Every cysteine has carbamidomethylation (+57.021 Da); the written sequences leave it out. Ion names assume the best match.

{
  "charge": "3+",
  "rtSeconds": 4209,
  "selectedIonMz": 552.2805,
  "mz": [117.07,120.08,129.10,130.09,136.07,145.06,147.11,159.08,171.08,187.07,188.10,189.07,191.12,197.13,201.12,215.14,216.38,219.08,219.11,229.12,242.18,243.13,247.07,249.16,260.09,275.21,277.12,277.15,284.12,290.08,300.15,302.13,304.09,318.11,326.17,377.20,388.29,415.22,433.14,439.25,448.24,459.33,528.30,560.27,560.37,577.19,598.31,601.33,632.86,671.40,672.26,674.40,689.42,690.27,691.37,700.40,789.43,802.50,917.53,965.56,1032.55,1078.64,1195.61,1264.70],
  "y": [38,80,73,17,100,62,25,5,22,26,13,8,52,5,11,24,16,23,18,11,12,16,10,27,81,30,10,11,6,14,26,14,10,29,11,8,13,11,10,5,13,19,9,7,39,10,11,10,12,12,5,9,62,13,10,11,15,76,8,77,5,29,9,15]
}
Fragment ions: 147.11 = y1 +K, 275.21 = y2 +K, 388.29 = y3 +L, 459.33 = y4 +A, 560.37 = y5 +T, 689.42 = y6 +E, 802.50 = y7 +L, 965.56 = y8 +Y, 1078.64 = y9 +L, 1264.70 = y11 +GE, 632.86 = y11(2+), 145.06 = b2 +SG, 260.09 = b3 +D, 577.19 = b6 +MGE, 690.27 = b7 +L, 129.10 = y1-H2O, 130.09 = y1-NH3, 671.40 = y6-H2O, 672.26 = b7-H2O, 117.07 = a2, 159.08 = internal GE-CO, 187.07 = internal GE, 189.07 = internal MG, 215.14 = internal EL-CO, 219.08 = internal DM-CO, 242.18 = internal LK, 243.13 = internal EL, 247.07 = internal DM, 249.16 = internal LY-CO, 277.15 = internal LY, 284.12 = internal ETA-H2O, 300.15 = internal GEL, 302.13 = internal ETA, 304.09 = internal GDM, 318.11 = internal MGE, 415.22 = internal LETA, 433.14 = internal DMGE, 136.07 = imm Y
Suggested sequence: SGDMGELYLETALKK
Probability: 90%
PTMs: none; Elemental formula: C72H119N17O25S; Error: -5.3 ppm; Bonds covered: 12 of 14; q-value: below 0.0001; From protein: Type-2 restriction enzyme (SMU_506, Q8DVI2)

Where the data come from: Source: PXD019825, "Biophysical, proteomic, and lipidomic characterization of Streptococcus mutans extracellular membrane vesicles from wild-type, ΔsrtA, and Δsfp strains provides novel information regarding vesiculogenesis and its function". Sample origin: Streptococcus mutans serotype C. Sample conditions: material: cytoplasmic membrane; medium: Terleckyj defined medium; genotype: srtA deletion. The enzyme used for digestion was trypsin. The instrument was Q Exactive HF.